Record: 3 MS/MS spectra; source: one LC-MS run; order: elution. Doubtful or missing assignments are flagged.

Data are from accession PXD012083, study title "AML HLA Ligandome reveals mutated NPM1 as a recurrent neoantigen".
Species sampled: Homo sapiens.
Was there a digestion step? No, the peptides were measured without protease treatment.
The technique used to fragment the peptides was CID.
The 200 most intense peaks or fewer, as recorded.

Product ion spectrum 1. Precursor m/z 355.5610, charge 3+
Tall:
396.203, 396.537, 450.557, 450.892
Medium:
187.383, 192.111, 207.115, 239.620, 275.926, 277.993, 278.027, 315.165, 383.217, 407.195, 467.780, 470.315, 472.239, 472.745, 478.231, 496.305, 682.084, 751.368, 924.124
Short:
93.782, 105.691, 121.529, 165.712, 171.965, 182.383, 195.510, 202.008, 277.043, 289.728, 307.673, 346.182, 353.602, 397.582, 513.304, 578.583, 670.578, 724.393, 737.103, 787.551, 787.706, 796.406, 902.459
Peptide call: RTVLVIAHR 35%
Annotated peaks:
y3(2+) 192.11
y3 383.22
b4 470.32
y4 496.31

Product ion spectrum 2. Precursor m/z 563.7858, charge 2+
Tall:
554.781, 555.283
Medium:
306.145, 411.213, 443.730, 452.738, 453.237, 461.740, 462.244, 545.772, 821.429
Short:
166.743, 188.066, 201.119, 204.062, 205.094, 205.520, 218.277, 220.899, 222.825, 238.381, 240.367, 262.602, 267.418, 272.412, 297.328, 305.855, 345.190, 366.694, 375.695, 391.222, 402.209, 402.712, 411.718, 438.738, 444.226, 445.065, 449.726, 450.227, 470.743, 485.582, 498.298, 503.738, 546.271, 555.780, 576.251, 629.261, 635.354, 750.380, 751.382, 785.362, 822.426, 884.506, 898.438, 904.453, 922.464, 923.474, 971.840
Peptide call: EVIRHDATW 99%
Annotated peaks:
a2 201.12
y1 205.09
y2 306.15
b6-H2O(2+) 366.69
b6(2+) 375.70
b7-H2O(2+) 402.21
b7-H2O(2+)+i 402.71
b7(2+) 411.21
b7(2+)+i 411.72
y7(2+) 449.73
y7(2+)+i 450.23
b8-H2O(2+) 452.74
b8-H2O(2+)+i 453.24
b8(2+) 461.74
b8(2+)+i 462.24
b4 498.30
p-H2O(2+) 554.78
p-H2O(2+)+i 555.28
p-H2O(2+)+2i 555.78
y5 629.26
b5 635.35
b6 750.38
b6+i 751.38
y6 785.36
b7 821.43
b7+i 822.43
y7 898.44
b8-H2O 904.45
b8 922.46
b8+i 923.47

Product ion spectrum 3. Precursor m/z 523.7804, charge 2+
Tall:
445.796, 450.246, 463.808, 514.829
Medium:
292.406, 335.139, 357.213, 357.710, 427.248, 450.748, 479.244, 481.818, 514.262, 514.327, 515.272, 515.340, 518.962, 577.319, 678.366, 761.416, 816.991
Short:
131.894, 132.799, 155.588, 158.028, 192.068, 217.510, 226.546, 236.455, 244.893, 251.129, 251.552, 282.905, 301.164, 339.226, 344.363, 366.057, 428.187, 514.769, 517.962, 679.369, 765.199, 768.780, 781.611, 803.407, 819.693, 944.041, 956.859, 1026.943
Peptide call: unknown